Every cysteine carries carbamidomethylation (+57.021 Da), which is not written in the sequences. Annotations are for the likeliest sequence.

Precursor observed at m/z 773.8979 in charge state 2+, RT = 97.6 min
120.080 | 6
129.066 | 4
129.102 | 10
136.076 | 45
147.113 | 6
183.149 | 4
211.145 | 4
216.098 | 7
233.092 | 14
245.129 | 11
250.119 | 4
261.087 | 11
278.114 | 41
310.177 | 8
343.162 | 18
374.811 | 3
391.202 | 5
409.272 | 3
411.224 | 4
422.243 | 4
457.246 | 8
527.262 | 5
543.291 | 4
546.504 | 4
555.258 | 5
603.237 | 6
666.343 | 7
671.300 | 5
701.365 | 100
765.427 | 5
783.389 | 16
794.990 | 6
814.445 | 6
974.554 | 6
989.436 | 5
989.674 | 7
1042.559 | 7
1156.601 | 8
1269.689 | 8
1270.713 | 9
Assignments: 120.080 is imm F; 129.102 is y1-H2O+; 136.076 is imm Y; 147.113 is y1+; 183.149 is IP-CO internal; 211.145 is IP internal; 245.129 is PF internal; 250.119 is a2+; 261.087 is b2-NH3+; 278.114 is b2+; 310.177 is y2+; 343.162 is LND internal; 391.202 is b3+; 457.246 is y3+; 555.258 is PFFY internal; 603.237 is b5-NH3+; 701.365 is y5+; 814.445 is y6+; 1042.559 is y8+; 1156.601 is y9+; 1269.689 is y10+
Call: YNLNDLIPFFYK [99%]
Modified residues: none | Calculated monoisotopic mass: 1545.7868 Da | Cleavages seen: 8 of 11 | Source protein: Ankyrin-repeat protein, putative (PF3D7_1313900, C0H5B4) | Position in protein: 292-303 | Observed mass: 1545.781 Da | Residues the ladder does not order: Y1-N2, D5-L6, P8-F9

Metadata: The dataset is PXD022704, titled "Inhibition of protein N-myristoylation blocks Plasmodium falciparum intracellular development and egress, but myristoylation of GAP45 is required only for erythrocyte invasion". The sample comes from Plasmodium falciparum 3D7. Sample details: strain: 3D7; material: schizont-stage parasites (saponin-lysed infected erythrocytes); treatment: vehicle (DMSO); time: 11 hours labelling, 34 to 45 hours post-invasion; medium: RPMI 1640 with Albumax II; extract: YnMyr-labelled proteins, neutravidin enriched. Proteins were proteolysed with trypsin. Instrument | Q Exactive.